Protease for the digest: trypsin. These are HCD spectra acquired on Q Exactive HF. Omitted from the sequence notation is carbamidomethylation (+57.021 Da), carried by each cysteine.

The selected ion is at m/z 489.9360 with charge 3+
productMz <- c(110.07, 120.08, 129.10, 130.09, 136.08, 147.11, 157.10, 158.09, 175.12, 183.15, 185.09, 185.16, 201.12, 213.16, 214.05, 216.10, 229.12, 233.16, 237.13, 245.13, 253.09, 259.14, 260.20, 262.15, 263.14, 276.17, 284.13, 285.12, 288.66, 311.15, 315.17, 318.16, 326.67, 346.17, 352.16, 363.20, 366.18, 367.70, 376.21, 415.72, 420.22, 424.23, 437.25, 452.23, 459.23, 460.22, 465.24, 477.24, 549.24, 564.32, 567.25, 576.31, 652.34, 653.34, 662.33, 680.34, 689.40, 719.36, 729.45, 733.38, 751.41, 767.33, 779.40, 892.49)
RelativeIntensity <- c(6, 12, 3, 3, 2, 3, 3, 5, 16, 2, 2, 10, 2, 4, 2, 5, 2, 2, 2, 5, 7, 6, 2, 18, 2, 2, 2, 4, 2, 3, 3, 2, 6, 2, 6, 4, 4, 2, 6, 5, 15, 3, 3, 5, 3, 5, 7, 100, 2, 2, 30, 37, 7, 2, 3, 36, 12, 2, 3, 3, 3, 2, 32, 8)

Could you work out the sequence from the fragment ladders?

The precursor at m/z 489.9360, charge 3+, has a neutral mass of 1466.786 Da.

For the y series, read from the C-terminus and start from water plus a proton (19.018):
y1 175.12: +156.10 = R
y2 276.17: +101.05 = T
y3 363.20: +87.03 = S
y4 420.22: +57.02 = G
y5 477.24: +57.02 = G
y6 576.31: +99.07 = V
y7 689.40: +113.09 = L/I
Gap between the last y ion and the whole peptide (MH+): 778.39 = a stretch of undetermined residues

b series read N-terminus first; origin at a proton (1.007):
b2 216.10: +215.09 = possibly N + T, or Q + S
b3 315.17: +99.07 = V
b4 452.23: +137.06 = H
b5 567.25: +115.02 = D
b6 680.34: +113.09 = L/I
b7 779.40: +99.06 = V
b8 892.49: +113.09 = L/I

Combined: [gap 215.09]VHDLVLVGGSTR. These steps give only the mass of each gap. Leu and Ile weigh the same, so both are written L.

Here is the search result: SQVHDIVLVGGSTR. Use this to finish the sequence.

215.09: SQ, 215.091 by calculation
Its calculated mass is 1466.784 Da, and the precursor gives 1466.786.

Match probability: 0.99
Fragment annotation: H immonium (110.07), int VG-CO (129.10), int VG (157.10), y1-NH3 (158.09), y1 (175.12), int IV-CO (185.16), int DI-CO (201.12), int IV (213.16), b2 (216.10), int DI (229.12), int VH (237.13), int HD (253.09), y2-NH3 (259.14), y2 (276.17), b5++ (284.13), y6++ (288.66), b3 (315.17), y3-NH3 (346.17), int VHD (352.16), y3 (363.20), int HDI (366.18), y4 (420.22), a4 (424.23), b4 (452.23), y5-H2O (459.23), y5-NH3 (460.22), int VHDI (465.24), y5 (477.24), b5-H2O (549.24), b5 (567.25), y6 (576.31), a6 (652.34), b6-H2O (662.33), b6 (680.34), y7 (689.40), a7 (751.41), b7 (779.40), b8 (892.49)